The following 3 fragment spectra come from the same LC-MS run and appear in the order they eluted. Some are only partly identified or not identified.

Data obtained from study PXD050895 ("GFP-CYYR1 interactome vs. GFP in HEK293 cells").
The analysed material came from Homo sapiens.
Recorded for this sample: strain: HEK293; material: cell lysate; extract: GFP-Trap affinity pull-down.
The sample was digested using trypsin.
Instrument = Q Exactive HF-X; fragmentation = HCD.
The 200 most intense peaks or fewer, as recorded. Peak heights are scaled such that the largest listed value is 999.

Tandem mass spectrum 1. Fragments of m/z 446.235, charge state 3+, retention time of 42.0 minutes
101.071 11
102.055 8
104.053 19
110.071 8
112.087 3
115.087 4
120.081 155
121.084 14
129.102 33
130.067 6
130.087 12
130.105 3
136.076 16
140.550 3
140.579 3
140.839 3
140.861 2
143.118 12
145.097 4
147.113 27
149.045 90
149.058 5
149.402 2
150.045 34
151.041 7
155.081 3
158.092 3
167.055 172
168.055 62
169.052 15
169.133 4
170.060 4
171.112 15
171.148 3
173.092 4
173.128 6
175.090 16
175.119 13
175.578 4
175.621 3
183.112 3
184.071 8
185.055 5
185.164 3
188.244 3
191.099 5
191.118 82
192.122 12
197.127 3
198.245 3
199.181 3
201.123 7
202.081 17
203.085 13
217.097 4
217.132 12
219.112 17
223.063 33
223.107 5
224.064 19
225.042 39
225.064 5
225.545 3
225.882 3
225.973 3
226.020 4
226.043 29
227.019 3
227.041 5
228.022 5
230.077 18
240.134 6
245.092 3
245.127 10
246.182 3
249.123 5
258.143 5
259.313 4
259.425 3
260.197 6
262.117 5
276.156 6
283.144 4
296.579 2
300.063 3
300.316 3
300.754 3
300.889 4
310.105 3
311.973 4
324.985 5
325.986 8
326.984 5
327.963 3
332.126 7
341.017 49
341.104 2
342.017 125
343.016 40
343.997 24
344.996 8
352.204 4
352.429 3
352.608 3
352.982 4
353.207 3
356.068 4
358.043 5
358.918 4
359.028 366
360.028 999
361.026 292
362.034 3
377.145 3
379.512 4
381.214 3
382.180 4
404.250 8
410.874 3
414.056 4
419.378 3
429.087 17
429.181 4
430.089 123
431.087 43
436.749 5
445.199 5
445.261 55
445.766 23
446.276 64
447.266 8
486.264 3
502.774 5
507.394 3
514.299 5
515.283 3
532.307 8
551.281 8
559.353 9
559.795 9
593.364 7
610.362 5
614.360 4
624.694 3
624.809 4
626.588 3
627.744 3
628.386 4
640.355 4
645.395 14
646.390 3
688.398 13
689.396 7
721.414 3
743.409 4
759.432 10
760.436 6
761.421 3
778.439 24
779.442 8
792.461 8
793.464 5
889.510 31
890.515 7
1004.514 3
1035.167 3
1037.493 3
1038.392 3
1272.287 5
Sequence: AFNDPFIQKEK [0.90]
Peak assignments: 101.071 [Q immonium], 102.055 [E immonium], 120.081 [F immonium], 121.084 [F immonium 13C], 129.102 [y1-H2O], 130.067 [y2-NH3++], 130.087 [y1-NH3], 130.105 [y1-H2O 13C], 147.113 [y1], 191.118 [a2], 192.122 [a2 13C], 219.112 [b2], 258.143 [y2-H2O], 276.156 [y2], 404.250 [y3], 436.749 [y7-NH3++], 502.774 [y8++], 514.299 [y4-H2O], 515.283 [y4-NH3], 532.307 [y4], 551.281 [y9-NH3++], 559.795 [y9++], 624.809 [y10-NH3++], 645.395 [y5], 792.461 [y6], 793.464 [y6 13C], 889.510 [y7], 890.515 [y7 13C]

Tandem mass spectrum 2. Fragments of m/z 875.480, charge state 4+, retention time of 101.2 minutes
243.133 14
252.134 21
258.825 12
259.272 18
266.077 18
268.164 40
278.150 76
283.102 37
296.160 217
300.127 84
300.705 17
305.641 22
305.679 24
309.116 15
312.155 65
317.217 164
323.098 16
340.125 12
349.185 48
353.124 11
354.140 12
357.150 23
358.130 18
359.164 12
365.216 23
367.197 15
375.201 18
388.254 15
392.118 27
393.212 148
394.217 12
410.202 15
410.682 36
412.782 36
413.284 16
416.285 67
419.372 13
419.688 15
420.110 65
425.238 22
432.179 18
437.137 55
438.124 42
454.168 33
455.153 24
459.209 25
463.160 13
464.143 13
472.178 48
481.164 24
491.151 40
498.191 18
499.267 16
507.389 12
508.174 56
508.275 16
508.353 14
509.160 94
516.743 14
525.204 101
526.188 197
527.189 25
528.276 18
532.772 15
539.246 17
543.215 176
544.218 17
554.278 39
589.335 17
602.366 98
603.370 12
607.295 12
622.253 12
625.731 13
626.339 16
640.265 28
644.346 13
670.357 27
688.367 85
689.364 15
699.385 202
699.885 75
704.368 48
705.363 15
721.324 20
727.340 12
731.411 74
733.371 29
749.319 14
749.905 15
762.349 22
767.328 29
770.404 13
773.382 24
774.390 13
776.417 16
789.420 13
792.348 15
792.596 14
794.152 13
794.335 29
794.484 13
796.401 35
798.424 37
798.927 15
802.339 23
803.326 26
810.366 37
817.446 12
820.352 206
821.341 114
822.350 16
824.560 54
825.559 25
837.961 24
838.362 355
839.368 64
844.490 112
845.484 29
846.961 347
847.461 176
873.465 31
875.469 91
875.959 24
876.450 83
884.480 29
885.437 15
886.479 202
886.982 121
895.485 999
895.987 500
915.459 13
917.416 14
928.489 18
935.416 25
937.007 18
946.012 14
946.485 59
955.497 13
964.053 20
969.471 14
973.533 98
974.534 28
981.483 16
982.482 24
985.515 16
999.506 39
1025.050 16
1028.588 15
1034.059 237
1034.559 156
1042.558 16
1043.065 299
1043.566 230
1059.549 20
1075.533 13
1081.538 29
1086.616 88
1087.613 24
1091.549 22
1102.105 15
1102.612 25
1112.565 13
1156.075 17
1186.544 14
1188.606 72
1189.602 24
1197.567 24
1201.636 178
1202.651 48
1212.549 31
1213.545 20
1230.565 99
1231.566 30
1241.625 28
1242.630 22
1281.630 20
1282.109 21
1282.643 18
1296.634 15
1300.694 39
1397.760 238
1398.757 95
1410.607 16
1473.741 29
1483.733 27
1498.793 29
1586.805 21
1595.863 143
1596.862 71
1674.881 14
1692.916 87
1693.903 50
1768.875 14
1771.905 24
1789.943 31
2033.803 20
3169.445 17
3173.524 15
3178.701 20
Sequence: TIHFPSGQTLDVFEAAELYQKEGIPLIILAGK [0.50] or something else [0.50]
Peak assignments: 388.254 [y4], 412.782 [y8++], 413.284 [y8++ 13C], 499.267 [b4], 532.772 [b10-H2O++], 824.560 [y8], 825.559 [y8 13C], 964.053 [y18++], 969.471 [b9], 1028.588 [y19++], 1102.105 [y20++], 1102.612 [y20++ 13C], 1188.606 [b21++], 1197.567 [b11], 1281.630 [b23++], 1296.634 [b12]

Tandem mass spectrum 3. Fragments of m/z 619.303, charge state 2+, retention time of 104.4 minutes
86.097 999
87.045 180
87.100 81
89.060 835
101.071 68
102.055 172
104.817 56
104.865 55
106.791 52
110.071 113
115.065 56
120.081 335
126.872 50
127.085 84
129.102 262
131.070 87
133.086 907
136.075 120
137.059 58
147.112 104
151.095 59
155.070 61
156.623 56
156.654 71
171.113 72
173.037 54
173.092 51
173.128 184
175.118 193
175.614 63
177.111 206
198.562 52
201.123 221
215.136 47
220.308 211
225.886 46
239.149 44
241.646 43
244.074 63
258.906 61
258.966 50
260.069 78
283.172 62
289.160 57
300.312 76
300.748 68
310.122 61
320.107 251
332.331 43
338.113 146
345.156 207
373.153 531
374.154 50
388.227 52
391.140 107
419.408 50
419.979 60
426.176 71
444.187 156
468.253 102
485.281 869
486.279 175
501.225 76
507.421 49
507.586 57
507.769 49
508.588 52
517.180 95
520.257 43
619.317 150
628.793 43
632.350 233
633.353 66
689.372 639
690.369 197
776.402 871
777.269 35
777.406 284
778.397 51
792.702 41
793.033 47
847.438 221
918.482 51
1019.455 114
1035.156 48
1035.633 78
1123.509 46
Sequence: no confident match